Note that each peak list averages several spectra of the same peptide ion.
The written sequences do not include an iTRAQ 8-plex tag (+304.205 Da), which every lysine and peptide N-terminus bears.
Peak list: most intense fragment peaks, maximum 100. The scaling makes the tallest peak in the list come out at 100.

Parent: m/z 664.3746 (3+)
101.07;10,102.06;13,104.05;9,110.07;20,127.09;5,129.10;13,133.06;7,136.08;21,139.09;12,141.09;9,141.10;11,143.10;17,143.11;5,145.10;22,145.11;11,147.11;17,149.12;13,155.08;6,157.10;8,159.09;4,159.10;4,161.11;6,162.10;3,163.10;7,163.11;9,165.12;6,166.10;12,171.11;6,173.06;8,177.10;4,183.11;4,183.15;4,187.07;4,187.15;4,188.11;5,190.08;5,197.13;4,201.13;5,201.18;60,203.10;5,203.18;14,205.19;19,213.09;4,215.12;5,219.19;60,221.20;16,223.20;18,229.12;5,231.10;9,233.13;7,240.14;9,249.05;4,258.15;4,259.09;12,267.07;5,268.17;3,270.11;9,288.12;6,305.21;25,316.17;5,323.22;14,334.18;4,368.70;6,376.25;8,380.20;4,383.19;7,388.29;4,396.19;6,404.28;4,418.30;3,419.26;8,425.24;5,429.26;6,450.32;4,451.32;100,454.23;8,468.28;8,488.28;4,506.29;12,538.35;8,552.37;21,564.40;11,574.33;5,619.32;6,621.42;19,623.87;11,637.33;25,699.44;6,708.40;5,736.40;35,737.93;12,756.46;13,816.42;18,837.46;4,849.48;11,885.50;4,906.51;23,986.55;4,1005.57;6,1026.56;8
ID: NSMVIGVTEGFTK
Assignment confidence: 0.99
PTMs: only the fixed ones | Chemical formula: C74[13C]14H147N21[15N]2O26S | Calculated mass: 1990.1019 Da | Intensity explained: 32% | Residues whose order the peaks leave open: none
Fragment assignments: 451.32 y1 | 736.40 b4 | 637.33 b3 | 305.21 whole tag | 906.51 b6 | 552.37 y2 | 756.46 y4 | 102.06 imm. E | 506.29 b2 | 849.48 b5 | 240.14 int(GVT-18) | 104.05 imm. M | 270.11 int(TEG-18) | 419.26 b1 | 619.32 b3-18 | 699.44 y3 | 288.12 int(TEG) | 1005.57 b7 | 708.40 a4 | 258.15 int(GVT) | 885.50 y5 | 986.55 y6 | 488.28 b2-18

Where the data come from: The analysed material came from Escherichia coli. Precursor fragmentation: HCD.